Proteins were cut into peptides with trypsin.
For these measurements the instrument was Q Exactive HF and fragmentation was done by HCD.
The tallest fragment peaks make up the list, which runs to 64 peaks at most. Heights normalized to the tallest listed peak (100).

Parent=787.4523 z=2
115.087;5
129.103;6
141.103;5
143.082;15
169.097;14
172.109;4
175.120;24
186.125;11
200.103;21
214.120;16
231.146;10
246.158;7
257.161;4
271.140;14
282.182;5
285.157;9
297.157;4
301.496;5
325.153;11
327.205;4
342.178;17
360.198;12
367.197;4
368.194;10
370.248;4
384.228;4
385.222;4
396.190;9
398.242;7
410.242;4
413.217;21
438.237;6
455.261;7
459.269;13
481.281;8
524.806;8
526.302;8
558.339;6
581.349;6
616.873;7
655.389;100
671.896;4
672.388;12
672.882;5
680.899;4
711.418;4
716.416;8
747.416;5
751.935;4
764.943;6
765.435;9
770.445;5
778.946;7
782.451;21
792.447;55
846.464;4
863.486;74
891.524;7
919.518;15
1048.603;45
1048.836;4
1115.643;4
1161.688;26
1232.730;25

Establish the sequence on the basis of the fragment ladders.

A precursor at m/z 787.4523 with charge 2+ means a neutral mass of 1572.890 Da.

y series | from C-terminus | start H2O + H+ (19.018):
y1 175.120: +156.102 = R
y2 246.158: +71.038 = A
y3 360.198: +114.040 = N
y4 459.269: +99.071 = V
y5 558.339: +99.070 = V
y6 655.389: +97.050 = P
y7 792.447: +137.058 = H
y8 863.486: +71.039 = A
y9 1048.603: +185.117 = K(+57.02)
y10 1161.688: +113.085 = L/I
y11 1232.730: +71.042 = A
The whole peptide (MH+) lies 341.17 above the last y ion, matching a gap, left open

The b ions, taken from the N-terminus, build up from a proton (1.007):
b2 143.082: +142.075 = a gap consistent with A + A
b3 214.120: +71.038 = A
b4 342.178: +128.058 = Q
b5 413.217: +71.039 = A
b6 526.302: +113.085 = L/I
b7 711.418: +185.116 = K(+57.02)
b8 782.451: +71.033 = A
b9 919.518: +137.067 = H
b11 1115.643: +196.125 = a gap that fits P + V (order open)

These steps get as far as [142.075 Da]AQALK[Carbamidomethyl]AHPVVNAR, leaving the gaps open. L = Leu or Ile.

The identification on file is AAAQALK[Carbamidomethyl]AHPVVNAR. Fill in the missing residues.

142.075 Da is AA, whose residues add up to 142.074.
The peptide's calculated mass is 1572.885 Da.

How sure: good
Ion assignments:
a2: 115.087
b2: 143.082
internal AQ-CO: 172.109
y1: 175.120
a3: 186.125
internal AQ: 200.103
b3: 214.120
y2: 246.158
internal K[Carbamidomethyl]A: 257.161
internal AAQ: 271.140
internal VNA: 285.157
b4-NH3: 325.153
b4: 342.178
y3: 360.198
internal ALK[Carbamidomethyl]: 370.248
internal AQAL: 384.228
a5: 385.222
b5-NH3: 396.190
internal PVVN: 410.242
b5: 413.217
y4: 459.269
internal PVVNA: 481.281
y9²⁺: 524.806
b6: 526.302
y5: 558.339
y10²⁺: 581.349
y11²⁺: 616.873
y6: 655.389
y12-NH3²⁺: 672.388
y12²⁺: 680.899
b7: 711.418
y13²⁺: 716.416
y14²⁺: 751.935
b8-NH3: 765.435
precursor-NH3²⁺: 778.946
b8: 782.451
y7: 792.447
y8-NH3: 846.464
y8: 863.486
a9: 891.524
b9: 919.518
y9: 1048.603
b11: 1115.643
y10: 1161.688
y11: 1232.730